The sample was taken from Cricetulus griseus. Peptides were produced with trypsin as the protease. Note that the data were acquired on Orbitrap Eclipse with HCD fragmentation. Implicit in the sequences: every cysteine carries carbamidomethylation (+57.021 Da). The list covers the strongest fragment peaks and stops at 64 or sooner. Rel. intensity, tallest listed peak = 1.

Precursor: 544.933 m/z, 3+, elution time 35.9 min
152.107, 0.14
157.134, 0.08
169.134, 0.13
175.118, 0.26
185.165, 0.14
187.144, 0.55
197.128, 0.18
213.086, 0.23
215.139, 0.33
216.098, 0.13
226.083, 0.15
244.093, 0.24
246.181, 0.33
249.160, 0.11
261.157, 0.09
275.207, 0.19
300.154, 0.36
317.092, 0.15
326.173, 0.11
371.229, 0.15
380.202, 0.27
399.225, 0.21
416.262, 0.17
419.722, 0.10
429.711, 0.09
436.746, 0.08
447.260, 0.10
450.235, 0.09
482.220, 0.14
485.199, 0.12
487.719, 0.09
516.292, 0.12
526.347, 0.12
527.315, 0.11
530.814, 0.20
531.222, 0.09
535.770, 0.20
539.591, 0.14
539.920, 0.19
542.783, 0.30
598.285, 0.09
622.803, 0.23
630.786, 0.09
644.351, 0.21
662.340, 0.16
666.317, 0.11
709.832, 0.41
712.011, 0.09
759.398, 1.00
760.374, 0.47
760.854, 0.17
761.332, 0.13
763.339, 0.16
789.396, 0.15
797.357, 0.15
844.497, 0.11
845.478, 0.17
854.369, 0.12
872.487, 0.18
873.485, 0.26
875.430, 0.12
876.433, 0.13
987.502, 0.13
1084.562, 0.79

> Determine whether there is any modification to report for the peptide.
None to report.

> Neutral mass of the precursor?
That works out to 1631.777 Da: (m/z − 1.00728) × 3.

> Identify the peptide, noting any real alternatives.
LTSSCPDLPSQGDKK (confidence 0.99)

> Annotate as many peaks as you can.
a2 at 187.144, b2-H2O at 197.128, internal-PD at 213.086, b2 at 215.139, internal-SQ at 216.098, y2 at 275.207, y7++ at 380.202, y8++ at 436.746, y4 at 447.260, internal-PSQGD at 485.199, b5-H2O at 531.222, y10++ at 542.783, y11++ at 622.803, y6 at 662.340, y12++ at 666.317, y13++ at 709.832, y7 at 759.398, y8 at 872.487, y9 at 987.502, y10 at 1084.562